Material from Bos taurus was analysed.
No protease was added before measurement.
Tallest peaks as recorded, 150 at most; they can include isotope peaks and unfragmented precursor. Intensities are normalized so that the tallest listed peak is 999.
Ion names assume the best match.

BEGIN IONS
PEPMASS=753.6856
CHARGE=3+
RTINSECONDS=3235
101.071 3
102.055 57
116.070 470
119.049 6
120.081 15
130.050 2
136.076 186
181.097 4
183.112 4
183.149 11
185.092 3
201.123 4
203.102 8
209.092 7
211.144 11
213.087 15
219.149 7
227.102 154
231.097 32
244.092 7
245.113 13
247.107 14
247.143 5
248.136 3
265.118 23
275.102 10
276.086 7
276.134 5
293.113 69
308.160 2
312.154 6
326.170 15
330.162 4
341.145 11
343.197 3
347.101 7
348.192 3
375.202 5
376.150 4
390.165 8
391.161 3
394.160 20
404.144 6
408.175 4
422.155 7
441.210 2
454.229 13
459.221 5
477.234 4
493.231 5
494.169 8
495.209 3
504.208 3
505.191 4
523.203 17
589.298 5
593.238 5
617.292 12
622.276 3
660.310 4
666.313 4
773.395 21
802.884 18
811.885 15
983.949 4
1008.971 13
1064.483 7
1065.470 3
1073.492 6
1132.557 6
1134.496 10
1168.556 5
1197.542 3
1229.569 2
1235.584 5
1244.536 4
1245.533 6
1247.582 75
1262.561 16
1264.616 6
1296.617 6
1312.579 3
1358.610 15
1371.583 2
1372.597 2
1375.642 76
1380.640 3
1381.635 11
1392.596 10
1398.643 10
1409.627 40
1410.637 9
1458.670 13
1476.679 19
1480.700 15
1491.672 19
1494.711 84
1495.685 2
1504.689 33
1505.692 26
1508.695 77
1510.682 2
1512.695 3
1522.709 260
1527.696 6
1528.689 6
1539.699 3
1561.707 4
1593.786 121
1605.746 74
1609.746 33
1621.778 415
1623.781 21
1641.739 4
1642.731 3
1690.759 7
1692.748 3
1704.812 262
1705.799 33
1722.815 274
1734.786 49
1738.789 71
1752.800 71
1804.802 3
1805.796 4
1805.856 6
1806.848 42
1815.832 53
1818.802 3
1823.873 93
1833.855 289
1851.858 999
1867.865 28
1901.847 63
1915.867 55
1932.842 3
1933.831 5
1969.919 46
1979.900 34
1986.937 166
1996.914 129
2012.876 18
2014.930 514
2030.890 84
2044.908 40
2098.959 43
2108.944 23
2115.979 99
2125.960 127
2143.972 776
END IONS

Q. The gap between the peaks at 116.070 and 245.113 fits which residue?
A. The spacing comes out at 129.043. That corresponds to glutamate (E), residue mass 129.043.

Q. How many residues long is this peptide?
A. Peptide length = 18 residues.

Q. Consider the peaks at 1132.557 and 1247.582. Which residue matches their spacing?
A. Subtraction gives 115.025, which matches the residue mass of aspartate (D) (115.027).

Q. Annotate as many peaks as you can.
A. b15+ (1851.858), b17+ (2143.972), b16+ (2014.930), y1+ (116.070), b13+ (1621.778), b15-H2O+ (1833.855), b14+ (1722.815), b14-H2O+ (1704.812), b12+ (1522.709), Imm-Y (136.076), a16+ (1986.937), y2-H2O+ (227.102), b16-H2O+ (1996.914), b17-H2O+ (2125.960), a13+ (1593.786), a17+ (2115.979), a15+ (1823.873), a12+ (1494.711), y16-H2O+ (2030.890), b11+ (1375.642), b10+ (1247.582), internal EY (293.113), Imm-E (102.055), y15-H2O+ (1915.867), b12-H2O+ (1504.689), internal TE (231.097), b12-H2O+ M+1 (1505.692), internal EY-CO (265.118), b6+ (773.395), internal TEY (394.160), b13-NH3++ (802.884), internal TEYE (523.203), Imm-F (120.081), internal PD (213.087), b3+ (326.170), b11-NH3+ (1358.610), b4+ (454.229), y2+ (245.113), b5+ (617.292), internal PDQ (341.145), a2+ (183.149), b2+ (211.144), internal EY-H2O (275.102), internal CDQF (494.169), internal TE-CO (203.102), y3-H2O+ (390.165), internal EYE (422.155), internal DQ (244.092), y17-H2O++ (1064.483), internal QCD (347.101), internal FV-CO (219.149), internal EYE-H2O (404.144), b9+ (1132.557), a5+ (589.298), internal VTEY (493.231), internal QFV (375.202), internal QF (276.134), internal FV (247.143), internal PDQYR (660.310), internal TEY-H2O (376.150), internal VT-H2O (183.112), y3+ (408.175), internal VT (201.123), internal FVTE (477.234), internal DQF (391.161), internal PDQY (504.208), internal FVT (348.192), internal PD-CO (185.092), Imm-Q (101.071), b3-H2O+ (308.160), b10-H2O+ (1229.569)

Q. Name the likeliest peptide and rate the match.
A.
* LPDQYRKQCDQFVTEYEP - 99%

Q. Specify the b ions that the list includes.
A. b2, b3, b4, b5, b6, b9, b10, b11, b12, b13, b14, b15, b16 and b17.

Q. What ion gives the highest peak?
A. The peak at m/z 1851.858 comes from b15+, that is, the first 15 residues (LPDQYRKQCDQFVTE), charge 1+.

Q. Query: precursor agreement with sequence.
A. Compared with the calculated m/z (753.6844), the error amounts to +1.6 ppm.